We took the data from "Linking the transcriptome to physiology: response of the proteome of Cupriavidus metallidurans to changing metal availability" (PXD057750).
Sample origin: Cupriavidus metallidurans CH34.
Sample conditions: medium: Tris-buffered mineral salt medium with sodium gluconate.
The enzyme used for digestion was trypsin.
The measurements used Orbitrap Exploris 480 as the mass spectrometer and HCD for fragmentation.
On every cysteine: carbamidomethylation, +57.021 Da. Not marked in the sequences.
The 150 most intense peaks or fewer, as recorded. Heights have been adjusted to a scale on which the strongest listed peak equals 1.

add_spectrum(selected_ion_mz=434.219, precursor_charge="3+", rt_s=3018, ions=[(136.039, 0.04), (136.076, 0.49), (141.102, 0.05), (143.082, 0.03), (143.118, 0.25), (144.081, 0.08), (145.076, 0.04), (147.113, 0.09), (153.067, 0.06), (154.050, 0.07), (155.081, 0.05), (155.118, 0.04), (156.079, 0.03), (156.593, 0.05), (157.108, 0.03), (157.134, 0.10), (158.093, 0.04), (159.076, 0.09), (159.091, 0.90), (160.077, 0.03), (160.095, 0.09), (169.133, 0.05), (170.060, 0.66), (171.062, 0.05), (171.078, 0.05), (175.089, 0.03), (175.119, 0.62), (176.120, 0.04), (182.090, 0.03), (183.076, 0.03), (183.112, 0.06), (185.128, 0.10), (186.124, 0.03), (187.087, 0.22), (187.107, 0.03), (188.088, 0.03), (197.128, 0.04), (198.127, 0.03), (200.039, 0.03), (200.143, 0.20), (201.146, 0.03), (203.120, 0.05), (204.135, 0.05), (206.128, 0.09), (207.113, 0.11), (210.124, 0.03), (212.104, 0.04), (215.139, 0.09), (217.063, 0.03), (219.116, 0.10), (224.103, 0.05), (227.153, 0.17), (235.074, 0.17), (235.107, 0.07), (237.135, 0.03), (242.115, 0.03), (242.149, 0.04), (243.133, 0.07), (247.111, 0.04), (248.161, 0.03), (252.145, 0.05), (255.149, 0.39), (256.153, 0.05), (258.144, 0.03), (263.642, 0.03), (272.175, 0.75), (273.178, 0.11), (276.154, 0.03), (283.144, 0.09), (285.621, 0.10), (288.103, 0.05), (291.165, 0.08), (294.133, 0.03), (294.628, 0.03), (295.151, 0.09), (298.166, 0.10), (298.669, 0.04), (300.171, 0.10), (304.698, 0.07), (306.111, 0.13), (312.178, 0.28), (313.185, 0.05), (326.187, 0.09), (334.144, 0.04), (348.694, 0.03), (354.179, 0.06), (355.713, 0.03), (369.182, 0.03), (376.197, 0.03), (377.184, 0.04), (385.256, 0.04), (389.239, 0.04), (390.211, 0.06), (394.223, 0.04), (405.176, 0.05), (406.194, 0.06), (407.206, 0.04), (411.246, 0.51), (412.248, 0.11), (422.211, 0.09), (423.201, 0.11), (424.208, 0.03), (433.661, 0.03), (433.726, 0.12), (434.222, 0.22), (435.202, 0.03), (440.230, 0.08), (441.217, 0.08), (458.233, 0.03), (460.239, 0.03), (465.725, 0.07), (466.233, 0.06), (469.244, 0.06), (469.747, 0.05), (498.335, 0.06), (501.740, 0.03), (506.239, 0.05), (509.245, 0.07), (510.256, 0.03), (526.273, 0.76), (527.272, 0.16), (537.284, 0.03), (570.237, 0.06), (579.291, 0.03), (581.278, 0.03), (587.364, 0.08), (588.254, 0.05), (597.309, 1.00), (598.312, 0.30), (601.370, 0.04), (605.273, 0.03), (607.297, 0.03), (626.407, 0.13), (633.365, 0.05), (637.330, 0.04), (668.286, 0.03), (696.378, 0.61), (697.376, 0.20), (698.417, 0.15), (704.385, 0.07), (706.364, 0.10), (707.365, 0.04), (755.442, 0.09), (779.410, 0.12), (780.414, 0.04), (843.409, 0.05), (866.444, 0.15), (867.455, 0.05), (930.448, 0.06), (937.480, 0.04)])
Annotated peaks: y1+ = 175.119; y2+ = 312.178; y2++ = 156.593; y3+ = 411.246; y3++ = 206.128; y4+ = 526.273; y4++ = 263.642; y5+ = 597.309; y6+ = 696.378; y6++ = 348.694; y7+ = 843.409; y7++ = 422.211; y8+ = 930.448; y8++ = 465.725; b2+ = 300.171; b5+ = 605.273; y1-H2O+ = 157.108; y1-NH3+ = 158.093; y2-NH3+ = 295.151; y3-NH3+ = 394.223; y4-NH3+ = 509.245; y7-CH4SO+ = 779.410; y7-CH4SO++ = 390.211; y8-CH4SO+ = 866.444; y8-CH4SO++ = 433.726; y9-CH4SO+ = 937.480; b4-H2O+ = 440.230; a2+ = 272.175; precursor+++ = 434.222; int(IA-CO) = 157.134; int(AS) = 159.076; int(IA) = 185.128; int(SM[Oxidation]-H2O) = 217.063; int(M[Oxidation]V-CO) = 219.116; int(SM[Oxidation]) = 235.074; int(VH) = 237.135; int(M[Oxidation]V) = 247.111; int(ASM[Oxidation]-H2O) = 288.103; int(ASM[Oxidation]) = 306.111; int(SM[Oxidation]V) = 334.144; int(ADVH) = 423.201; imm W = 159.091; int(AS) 13C = 160.077; imm W 13C = 160.095; y1+ 13C = 176.120; a2+ 13C = 273.178; y2+ 13C = 313.185; y3+ 13C = 412.248; int(ADVH) 13C = 424.208; y4+ 13C = 527.272; y5+ 13C = 598.312; y6+ 13C = 697.376; y7-CH4SO+ 13C = 780.414; y8-CH4SO+ 13C = 867.455
First choice: WIASM[Oxidation]VADVHR
How sure: 0.99
Bonds covered: 9 of 10; Organism: Cupriavidus metallidurans